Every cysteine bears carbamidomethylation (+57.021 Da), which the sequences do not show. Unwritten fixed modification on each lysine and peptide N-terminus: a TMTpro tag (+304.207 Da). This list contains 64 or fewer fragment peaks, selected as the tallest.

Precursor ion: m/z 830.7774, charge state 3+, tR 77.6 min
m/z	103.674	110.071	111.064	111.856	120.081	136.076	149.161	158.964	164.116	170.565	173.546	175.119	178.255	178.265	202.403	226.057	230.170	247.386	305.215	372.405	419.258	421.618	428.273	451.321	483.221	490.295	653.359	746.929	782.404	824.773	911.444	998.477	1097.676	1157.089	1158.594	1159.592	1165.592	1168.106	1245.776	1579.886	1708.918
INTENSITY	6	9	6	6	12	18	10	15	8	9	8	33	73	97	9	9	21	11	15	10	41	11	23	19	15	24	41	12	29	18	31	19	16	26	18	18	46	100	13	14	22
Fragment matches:
mz,ion
175.119,y1 +R
428.273,y4 2+ +TFK
1097.676,y6 +LE
746.929,y9 2+ +LEH[+15.9949]
1579.886,y10 +S
1708.918,y11 +E
419.258,b1 +N
490.295,b2 +A
653.359,b3 +Y
782.404,b4 +E
911.444,b5 +E
998.477,b6 +S
824.773,prec-H2O 3+
483.221,int. SLEH[+15.9949]
110.071,immonium H
120.081,immonium F
136.076,immonium Y
305.215,intact tag
Plausible peptides: {"NAYEESLEH[+15.9949]LETFKR": "70%", "something else": "30%"}
Precursor neutral mass: 2489.310 Da

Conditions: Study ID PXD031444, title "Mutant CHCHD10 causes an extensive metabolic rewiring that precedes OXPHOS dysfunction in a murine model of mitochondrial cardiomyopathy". Organism(s): Mus musculus. The sample: material: heart. Protein digestion was performed with trypsin. Mass spectrometer Orbitrap Fusion Lumos, fragmentation HCD.